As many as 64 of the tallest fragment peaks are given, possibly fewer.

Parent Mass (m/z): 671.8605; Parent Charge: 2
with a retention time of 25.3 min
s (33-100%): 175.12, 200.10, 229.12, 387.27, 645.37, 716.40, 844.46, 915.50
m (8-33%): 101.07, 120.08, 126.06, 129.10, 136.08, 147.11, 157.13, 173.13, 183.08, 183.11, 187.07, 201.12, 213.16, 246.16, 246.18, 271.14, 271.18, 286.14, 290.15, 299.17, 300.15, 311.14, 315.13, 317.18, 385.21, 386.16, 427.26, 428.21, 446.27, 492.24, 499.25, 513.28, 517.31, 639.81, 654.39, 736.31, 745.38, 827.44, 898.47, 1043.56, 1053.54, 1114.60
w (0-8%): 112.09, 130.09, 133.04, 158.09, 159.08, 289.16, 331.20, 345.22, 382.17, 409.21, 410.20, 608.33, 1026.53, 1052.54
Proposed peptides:
1) LDAQAQAQATVAR (0.99)
Modified residues: none; Formula: C55H95N19O20; Calculated monoisotopic mass: 1341.7001 Da; Explained intensity: 63%; Precursor neutral mass: 1341.706 Da; Order not fixed by the main ion series: L1-D2
Marked peaks: 915.50 is y9, 844.46 is y8, 716.40 is y7, 175.12 is y1, 229.12 is b2, 200.10 is internal AQ, 645.37 is y6, 101.07 is imm. Q, 517.31 is y5, 300.15 is b3, 201.12 is a2, 446.27 is y4, 315.13 is internal DAQ, 246.16 is y2, 1043.56 is y10, 386.16 is internal DAQA, 428.21 is b4, 513.28 is y10-H2O²⁺, 187.07 is internal DA, 271.14 is internal AQA, 827.44 is y8-NH3, 499.25 is b5, 1114.60 is y11, 898.47 is y9-NH3, 1026.53 is y10-NH3, 159.08 is internal DA-CO, 158.09 is y1-NH3, 410.20 is b4-H2O, 345.22 is y3, 112.09 is imm. R-NH3

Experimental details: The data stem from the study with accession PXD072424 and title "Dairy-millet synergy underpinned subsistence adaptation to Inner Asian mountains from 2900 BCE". Experimental condition: organism: Homo sapiens; material: dental calculus; extract: EDTA demineralization, FASP tryptic digest. The digestion used trypsin. The measurements were made on Q Exactive HF.